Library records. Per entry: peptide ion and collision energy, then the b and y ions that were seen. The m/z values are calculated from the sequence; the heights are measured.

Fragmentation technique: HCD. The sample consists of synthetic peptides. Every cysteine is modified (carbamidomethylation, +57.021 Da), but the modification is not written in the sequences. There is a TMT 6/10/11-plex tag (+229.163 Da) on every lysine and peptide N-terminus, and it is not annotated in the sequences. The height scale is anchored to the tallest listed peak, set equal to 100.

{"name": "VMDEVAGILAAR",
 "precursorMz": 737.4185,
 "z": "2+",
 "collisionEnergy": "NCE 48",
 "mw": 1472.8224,
 "mass_to_charge": [175.1190, 246.1561, 317.1932, 329.2386, 430.2773, 460.2791, 543.3613, 575.3060, 600.3828, 671.4199, 704.3486, 770.4883, 803.4171, 874.4542, 899.5309, 931.4756, 1014.5579, 1044.5597, 1145.5983],
 "intensity": [100, 13, 12, 48, 8, 12, 2, 40, 5, 5, 40, 7, 15, 11, 12, 26, 3, 3, 3],
 "label": ["y1", "y2", "y3", "b1", "y4", "b2", "y5", "b3", "y6", "y7", "b4", "y8", "b5", "b6", "y9", "b7", "y10", "b8", "y11"]}

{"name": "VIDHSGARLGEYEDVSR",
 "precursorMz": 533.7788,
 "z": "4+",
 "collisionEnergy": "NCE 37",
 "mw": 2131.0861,
 "mass_to_charge": [175.1190, 262.1510, 329.2386, 347.7079, 361.2194, 391.2239, 419.7346, 442.3227, 455.2532, 455.5876, 476.2463, 509.9421, 525.9219, 552.9563, 557.3496, 591.2986, 605.2889, 618.3565, 647.8229, 653.3321, 676.3337, 682.8778, 694.4086, 719.8497, 764.4095, 768.3522, 788.3792, 828.9308, 845.8926, 886.4443, 897.3948, 902.4346, 954.4163, 1067.5004],
 "intensity": [17, 9, 18, 20, 33, 5, 1, 13, 2, 2, 19, 1, 5, 1, 100, 3, 12, 2, 3, 1, 37, 14, 2, 75, 3, 9, 6, 1, 2, 6, 2, 1, 8, 5],
 "label": ["y1", "y2", "b1", "b4++", "y3", "b5++", "b6++", "b2", "b7++", "b11+++", "y4", "b12+++", "y14+++", "b13+++", "b3", "b14+++", "y5", "b10++", "y11++", "b16+++", "y12++", "b11++", "b4", "y13++", "b12++", "y6", "y14++", "b13++", "y15++", "b14++", "y7", "y16++", "y8", "y9"]}

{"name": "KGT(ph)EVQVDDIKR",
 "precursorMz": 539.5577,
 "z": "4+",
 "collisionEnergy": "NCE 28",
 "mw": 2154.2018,
 "mass_to_charge": [175.1190, 294.2177, 322.7284, 323.2341, 380.7476, 413.2354, 477.7567, 527.2910, 551.8245, 591.3202, 601.3588, 640.8544, 661.0374, 665.8801, 698.3679, 755.8813, 756.3870],
 "intensity": [8, 4, 7, 100, 96, 14, 8, 17, 13, 12, 17, 4, 21, 39, 44, 49, 23],
 "label": ["y1", "b1++", "b2++", "y3++", "y4++", "b3++", "b4++", "b5++", "y7++", "b6++", "y8++", "b7++", "b11+++", "y9++", "b8++", "b9++", "y10++"]}

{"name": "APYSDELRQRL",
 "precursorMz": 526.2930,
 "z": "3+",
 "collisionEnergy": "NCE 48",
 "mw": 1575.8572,
 "mass_to_charge": [132.1019, 286.6850, 288.2030, 301.2073, 343.2270, 398.2601, 407.7483, 416.2616, 561.3234, 572.3627, 590.3094, 638.8359, 648.3555, 763.3824, 892.4250],
 "intensity": [2, 22, 4, 100, 6, 10, 5, 11, 12, 1, 1, 3, 4, 11, 2],
 "label": ["y1", "y4++", "y2", "b1", "y5++", "b2", "y6++", "y3", "b3", "y4", "y9++", "y10++", "b4", "b5", "b6"]}